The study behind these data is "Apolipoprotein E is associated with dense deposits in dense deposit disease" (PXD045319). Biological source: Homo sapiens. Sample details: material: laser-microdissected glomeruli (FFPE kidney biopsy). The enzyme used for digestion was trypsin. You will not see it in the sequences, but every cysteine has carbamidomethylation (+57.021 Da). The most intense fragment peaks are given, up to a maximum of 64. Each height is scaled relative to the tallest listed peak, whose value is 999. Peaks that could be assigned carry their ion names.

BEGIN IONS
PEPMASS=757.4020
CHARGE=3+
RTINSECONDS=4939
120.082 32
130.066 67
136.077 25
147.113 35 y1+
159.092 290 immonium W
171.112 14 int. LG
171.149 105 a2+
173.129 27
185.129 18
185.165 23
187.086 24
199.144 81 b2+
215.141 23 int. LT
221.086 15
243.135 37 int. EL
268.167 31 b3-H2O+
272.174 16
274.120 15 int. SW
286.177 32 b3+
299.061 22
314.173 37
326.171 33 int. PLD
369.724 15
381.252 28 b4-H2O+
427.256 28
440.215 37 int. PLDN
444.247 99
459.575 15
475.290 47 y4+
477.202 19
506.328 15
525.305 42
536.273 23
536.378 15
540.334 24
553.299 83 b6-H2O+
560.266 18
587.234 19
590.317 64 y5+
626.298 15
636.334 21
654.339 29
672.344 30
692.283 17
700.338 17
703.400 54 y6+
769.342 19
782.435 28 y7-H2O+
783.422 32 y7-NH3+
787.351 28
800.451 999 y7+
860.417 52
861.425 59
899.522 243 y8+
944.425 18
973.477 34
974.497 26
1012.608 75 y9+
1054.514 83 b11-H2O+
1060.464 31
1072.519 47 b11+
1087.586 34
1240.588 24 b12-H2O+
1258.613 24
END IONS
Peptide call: VVSLN(deam)GELGDSWIVPLDNLTK [highly likely]
Modified residues: deamidation on N5
Molecular formula: C102H164N24O34
Precursor error: -0.0 ppm
Cleavages seen: 10 of 20
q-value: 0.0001
Taxon: Homo sapiens
Neutral mass: 2269.184 Da
Order not shown by the fragments: L4-S11, N18-T20